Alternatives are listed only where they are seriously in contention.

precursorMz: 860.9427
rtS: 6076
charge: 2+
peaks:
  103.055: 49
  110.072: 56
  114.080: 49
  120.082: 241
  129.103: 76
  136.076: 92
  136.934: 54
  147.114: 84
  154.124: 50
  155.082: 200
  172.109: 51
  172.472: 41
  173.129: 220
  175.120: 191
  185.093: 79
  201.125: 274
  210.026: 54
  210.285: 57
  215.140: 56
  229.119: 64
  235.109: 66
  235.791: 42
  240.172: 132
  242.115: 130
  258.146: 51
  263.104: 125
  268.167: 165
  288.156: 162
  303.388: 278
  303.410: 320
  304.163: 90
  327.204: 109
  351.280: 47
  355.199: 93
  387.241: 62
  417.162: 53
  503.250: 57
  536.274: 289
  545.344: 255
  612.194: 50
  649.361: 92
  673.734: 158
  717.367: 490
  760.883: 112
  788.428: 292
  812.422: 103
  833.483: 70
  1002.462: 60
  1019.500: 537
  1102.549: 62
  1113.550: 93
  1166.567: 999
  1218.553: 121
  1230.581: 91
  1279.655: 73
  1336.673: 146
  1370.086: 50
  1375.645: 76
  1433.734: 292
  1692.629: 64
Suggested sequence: SLSPGIFC[Carbamidomethyl]AGADLKER [99%]
Mods: carbamidomethylation on C8
Error: +5.5 ppm
Explained intensity: 60%
Bond coverage: 10 of 15
From protein: SD19268p (Dmel\CG8778, A1Z934)
Position in protein: 91-106
Precursor neutral mass: 1719.871 Da
Stretches of unproven order: S1-L2, C8-A9, G10-D12, L13-K14
Interpreted peaks: 120.082 [imm. F], 155.082 [int PG], 173.129 [a2], 175.120 [y1], 185.093 [int SP], 201.125 [b2], 229.119 [int DL], 242.115 [int SPG], 258.146 [int KE], 268.167 [int PGI], 288.156 [b3], 304.163 [y2], 355.199 [int LSPG], 545.344 [y4], 717.367 [y13(2+)], 760.883 [y14(2+)], 788.428 [y7], 1019.500 [y9], 1166.567 [y10], 1279.655 [y11], 1336.673 [y12], 1433.734 [y13]

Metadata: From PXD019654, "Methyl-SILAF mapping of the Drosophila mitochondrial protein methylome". The biological material was derived from Drosophila melanogaster. The study maps mitochondrial protein methylation in Drosophila larvae using stable isotope labelling of amino acids in flies (methyl-SILAF) on holidic food. These runs appear to test whether folate species contribute methyl groups to proteins: larvae were fed heavy-labelled serine and total lysates were compared with a background run. Protein cleavage by trypsin. The experiment used HCD for fragmentation.